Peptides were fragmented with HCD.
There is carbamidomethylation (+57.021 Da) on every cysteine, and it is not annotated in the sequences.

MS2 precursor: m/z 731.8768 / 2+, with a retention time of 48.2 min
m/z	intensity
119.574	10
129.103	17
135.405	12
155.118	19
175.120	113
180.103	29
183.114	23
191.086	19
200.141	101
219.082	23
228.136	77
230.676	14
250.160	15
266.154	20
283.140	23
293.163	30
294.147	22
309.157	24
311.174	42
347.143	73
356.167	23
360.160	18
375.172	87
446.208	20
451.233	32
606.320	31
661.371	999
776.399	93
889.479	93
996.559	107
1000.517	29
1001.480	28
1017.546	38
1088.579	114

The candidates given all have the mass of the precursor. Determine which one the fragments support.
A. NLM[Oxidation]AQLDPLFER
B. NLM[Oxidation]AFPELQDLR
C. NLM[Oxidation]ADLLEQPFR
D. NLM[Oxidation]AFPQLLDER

A, NLM[Oxidation]AQLDPLFER. Matching b and y ions: 10 for A, 6 for B, 6 for C and 6 for D.

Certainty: firm
Ion assignments:
- y1, 175.120
- M[Oxidation]A-CO internal, 191.086
- a2, 200.141
- M[Oxidation]A internal, 219.082
- b2, 228.136
- b3-CH4SO, 311.174
- M[Oxidation]AQ internal, 347.143
- b3, 375.172
- b4, 446.208
- y3, 451.233
- y5, 661.371
- y6, 776.399
- y7, 889.479
- y8-NH3, 1000.517
- y8, 1017.546
- y9, 1088.579